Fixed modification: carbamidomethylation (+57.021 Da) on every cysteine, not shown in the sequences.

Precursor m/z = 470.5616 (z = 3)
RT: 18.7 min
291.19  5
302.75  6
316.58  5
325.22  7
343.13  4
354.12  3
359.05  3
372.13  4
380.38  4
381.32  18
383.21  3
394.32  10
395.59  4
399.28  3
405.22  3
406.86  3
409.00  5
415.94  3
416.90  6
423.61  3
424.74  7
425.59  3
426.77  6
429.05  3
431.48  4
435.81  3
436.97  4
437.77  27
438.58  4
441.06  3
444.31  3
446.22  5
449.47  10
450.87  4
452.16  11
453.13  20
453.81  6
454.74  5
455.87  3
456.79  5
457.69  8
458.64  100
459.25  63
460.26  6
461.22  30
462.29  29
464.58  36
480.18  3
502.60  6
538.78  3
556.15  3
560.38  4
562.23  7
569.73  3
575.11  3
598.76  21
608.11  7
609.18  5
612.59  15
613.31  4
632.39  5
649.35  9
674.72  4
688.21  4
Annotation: 291.19 y3+ +GSK, 461.22 y5+ +GI, 562.23 y6+ +T, 649.35 y7+ +S, 381.32 b6++, 464.58 prec-H2O+++
ID: SRQEMESTGIGSK (0.98)
Calculated monoisotopic mass: 1408.6616 Da; Mass error: +0.9 ppm; Backbone bonds with an ion: 4 of 12; Precursor neutral mass: 1408.663 Da

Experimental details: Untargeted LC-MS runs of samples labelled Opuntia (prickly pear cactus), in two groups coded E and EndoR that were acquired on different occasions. Proteolytic enzyme: trypsin. Fragmentation type: CID. Fragment m/z values are accurate only to about 0.5.